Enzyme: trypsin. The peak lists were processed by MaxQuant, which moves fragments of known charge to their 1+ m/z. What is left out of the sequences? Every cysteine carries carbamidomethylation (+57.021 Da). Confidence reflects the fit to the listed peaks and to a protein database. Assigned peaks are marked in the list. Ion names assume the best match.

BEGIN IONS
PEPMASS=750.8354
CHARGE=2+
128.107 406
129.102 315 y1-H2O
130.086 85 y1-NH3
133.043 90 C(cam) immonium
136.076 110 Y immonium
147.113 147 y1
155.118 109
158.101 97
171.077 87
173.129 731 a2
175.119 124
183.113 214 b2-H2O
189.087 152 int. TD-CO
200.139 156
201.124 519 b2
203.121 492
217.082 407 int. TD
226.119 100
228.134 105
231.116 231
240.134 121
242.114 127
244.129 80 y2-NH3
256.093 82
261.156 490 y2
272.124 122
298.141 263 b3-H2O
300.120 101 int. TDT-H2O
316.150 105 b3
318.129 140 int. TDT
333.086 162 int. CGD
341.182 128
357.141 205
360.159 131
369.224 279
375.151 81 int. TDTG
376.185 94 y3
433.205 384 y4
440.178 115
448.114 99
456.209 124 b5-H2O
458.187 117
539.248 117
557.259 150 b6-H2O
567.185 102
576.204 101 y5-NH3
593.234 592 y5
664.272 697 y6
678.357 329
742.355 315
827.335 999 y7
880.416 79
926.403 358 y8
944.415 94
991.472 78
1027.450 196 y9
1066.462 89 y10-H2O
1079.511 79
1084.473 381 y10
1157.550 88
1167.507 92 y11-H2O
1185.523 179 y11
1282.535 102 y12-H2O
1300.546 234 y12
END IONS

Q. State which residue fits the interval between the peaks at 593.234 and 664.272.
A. The gap equals 71.038 and corresponds to alanine (A), which has a residue mass of 71.037.

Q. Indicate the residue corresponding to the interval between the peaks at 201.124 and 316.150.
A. The gap comes to 115.026. The residue that fits is aspartate (D), residue mass 115.027.

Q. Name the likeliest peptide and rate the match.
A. VTDTGTVYACGDNK [99%]